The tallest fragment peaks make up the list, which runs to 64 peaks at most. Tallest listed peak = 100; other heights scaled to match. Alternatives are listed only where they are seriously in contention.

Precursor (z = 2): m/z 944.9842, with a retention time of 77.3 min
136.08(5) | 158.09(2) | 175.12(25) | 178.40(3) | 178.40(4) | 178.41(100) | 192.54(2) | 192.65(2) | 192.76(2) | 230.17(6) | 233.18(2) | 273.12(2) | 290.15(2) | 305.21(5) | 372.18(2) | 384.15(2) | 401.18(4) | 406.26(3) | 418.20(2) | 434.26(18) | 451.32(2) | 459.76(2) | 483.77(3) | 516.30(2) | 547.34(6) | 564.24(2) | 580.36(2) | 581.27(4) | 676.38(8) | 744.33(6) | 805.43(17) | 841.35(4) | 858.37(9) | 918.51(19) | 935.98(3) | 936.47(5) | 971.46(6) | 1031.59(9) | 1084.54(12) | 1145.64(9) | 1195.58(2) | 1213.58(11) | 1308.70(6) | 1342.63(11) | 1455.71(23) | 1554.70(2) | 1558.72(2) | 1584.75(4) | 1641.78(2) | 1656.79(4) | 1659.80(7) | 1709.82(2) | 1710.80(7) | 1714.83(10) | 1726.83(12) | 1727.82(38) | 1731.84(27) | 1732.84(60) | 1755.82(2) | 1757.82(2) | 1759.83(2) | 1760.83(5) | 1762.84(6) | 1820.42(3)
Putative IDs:
1. [TMTpro]-ELEELINYYQDR	0.99
Elemental formula: C78[13C]7H130N18[15N]2O28; Theoretical neutral mass: 1887.9539 Da; Bonds covered: 11 of 11; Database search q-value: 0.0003; Precursor neutral mass: 1887.954 Da; Specificity: one end was not made by the enzyme
Fragment matches: 136.08 -> immonium Y; 158.09 -> y(1)-NH3; 175.12 -> y(1); 273.12 -> y(2)-NH3; 290.15 -> y(2); 305.21 -> cleaved tag; 372.18 -> int LEE; 401.18 -> y(3)-NH3; 406.26 -> a(1); 418.20 -> y(3); 434.26 -> b(1); 547.34 -> b(2); 564.24 -> y(4)-NH3; 581.27 -> y(4); 676.38 -> b(3); 744.33 -> y(5); 805.43 -> b(4); 841.35 -> y(6)-NH3; 858.37 -> y(6); 918.51 -> b(5); 935.98 -> precursor-H2O(2+); 936.47 -> precursor-NH3(2+); 971.46 -> y(7); 1031.59 -> b(6); 1084.54 -> y(8); 1145.64 -> b(7); 1195.58 -> y(9)-H2O; 1213.58 -> y(9); 1308.70 -> b(8); 1342.63 -> y(10); 1455.71 -> y(11)

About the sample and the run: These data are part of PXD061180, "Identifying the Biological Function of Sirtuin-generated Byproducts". In terms of species, the sample is from Homo sapiens. Sample details: strain: HCT116; material: cell lysate; extract: soluble fraction after 48-58 °C heat gradient; multiplexed treatments: water control, O-acetyl-ADP-ribose, ADP-ribose, nicotinamide, NAD, AMP (1 mM each). The digestion used trypsin. Instrument: Orbitrap Fusion Lumos; fragmentation: HCD.